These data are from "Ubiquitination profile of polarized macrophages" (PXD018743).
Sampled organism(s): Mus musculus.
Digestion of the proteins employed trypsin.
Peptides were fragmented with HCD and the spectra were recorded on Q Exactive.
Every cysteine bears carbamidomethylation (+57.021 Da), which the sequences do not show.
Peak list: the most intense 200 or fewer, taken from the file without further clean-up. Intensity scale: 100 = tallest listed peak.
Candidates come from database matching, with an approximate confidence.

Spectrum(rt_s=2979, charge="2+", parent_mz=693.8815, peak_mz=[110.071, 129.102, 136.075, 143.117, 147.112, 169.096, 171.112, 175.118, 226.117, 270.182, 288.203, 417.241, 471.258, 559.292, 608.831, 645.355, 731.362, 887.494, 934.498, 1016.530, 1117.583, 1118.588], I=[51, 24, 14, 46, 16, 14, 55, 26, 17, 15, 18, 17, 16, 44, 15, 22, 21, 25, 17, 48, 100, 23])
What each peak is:
mz,ion
143.117,a2
171.112,b2
175.118,y1
270.182,b3
288.203,y2
417.241,y3
471.258,internal K(+114.04)DL
559.292,y8²⁺
608.831,y9²⁺
645.355,y5
887.494,y6
1016.530,y7
1117.583,y8
1118.588,y8 13C
Possible identities: {"GLVTEK(+114.04)DLELR": "confident"}
Modified residues: a diglycine remnant of ubiquitin on K6 | Chemical formula: C59H103N17O21 | Theoretical neutral mass: 1385.7514 Da | Precursor error: -2.2 ppm | Intensity explained: 73% | Source protein: HAUS augmin-like complex subunit 8 (Haus8, Q99L00) | Position in protein: 313-323 | Measured neutral mass: 1385.748 Da